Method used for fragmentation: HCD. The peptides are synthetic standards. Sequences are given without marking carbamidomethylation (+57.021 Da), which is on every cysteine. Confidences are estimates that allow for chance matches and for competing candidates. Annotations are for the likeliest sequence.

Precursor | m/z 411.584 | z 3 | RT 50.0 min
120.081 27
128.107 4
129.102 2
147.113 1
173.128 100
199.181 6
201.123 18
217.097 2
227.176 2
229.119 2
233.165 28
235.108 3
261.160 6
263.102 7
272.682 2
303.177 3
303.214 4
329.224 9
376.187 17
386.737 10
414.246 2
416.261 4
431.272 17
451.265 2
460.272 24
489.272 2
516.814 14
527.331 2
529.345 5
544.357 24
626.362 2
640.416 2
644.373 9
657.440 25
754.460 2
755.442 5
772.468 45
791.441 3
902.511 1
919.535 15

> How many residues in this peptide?
Peptide length = 10 residues.

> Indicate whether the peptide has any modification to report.
No reportable modification.

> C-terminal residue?
K (lysine).

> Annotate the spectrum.
120.08 = F immonium | 129.10 = y1-H2O | 147.11 = y1 | 173.13 = a2 | 199.18 = internal LL-CO | 201.12 = b2 | 227.18 = internal LL | 229.12 = internal DL | 233.17 = internal LF-CO | 235.11 = internal FD-CO | 261.16 = internal LF | 263.10 = internal FD | 272.68 = y4++ | 303.21 = y2 | 329.22 = y5++ | 376.19 = internal LFD | 386.74 = y6++ | 414.25 = y3-NH3 | 431.27 = y3 | 451.27 = y7-H2O++ | 460.27 = y7++ | 489.27 = internal LLFD | 516.81 = y8++ | 527.33 = y4-NH3 | 544.36 = y4 | 640.42 = y5-NH3 | 657.44 = y5 | 754.46 = y6-H2O | 755.44 = y6-NH3 | 772.47 = y6 | 902.51 = y7-NH3 | 919.54 = y7

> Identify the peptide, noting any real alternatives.
SLLFDLLQRK (confidence 0.99)

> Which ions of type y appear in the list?
y1, y2, y3, y4, y5, y6, y7 and y8.

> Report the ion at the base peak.
The ion observed at m/z 173.128 is a2. It represents the first 2 residues (SL), charge 1+, minus CO.